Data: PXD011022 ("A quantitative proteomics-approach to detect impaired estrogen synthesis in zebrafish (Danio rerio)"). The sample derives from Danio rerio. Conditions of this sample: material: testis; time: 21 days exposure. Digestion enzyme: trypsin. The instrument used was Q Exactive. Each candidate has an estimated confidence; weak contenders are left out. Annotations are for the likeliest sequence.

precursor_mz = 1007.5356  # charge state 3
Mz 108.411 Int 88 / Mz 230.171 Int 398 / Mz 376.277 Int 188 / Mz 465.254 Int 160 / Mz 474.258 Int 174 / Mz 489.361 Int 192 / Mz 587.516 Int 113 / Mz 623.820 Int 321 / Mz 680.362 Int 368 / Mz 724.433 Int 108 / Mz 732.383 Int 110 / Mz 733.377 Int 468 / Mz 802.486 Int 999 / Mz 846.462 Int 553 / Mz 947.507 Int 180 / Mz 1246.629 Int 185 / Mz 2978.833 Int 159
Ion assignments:
376.277 → y1 +K(tmt)
489.361 → y2 +L
802.486 → y5 +PSE
733.377 → b5
846.462 → b6 +L
947.507 → b7 +T
1246.629 → b10 +ANN
230.171 → intact tag
ID: (tmt)-GVMSELTANNLLAGLTGSEMPSELK(tmt) - 0.90
Monoisotopic mass: 3019.5976 Da
Explained intensity: 66%
Bond coverage: 7 of 24
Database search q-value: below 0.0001
Species: Danio rerio
Observed mass: 3019.585 Da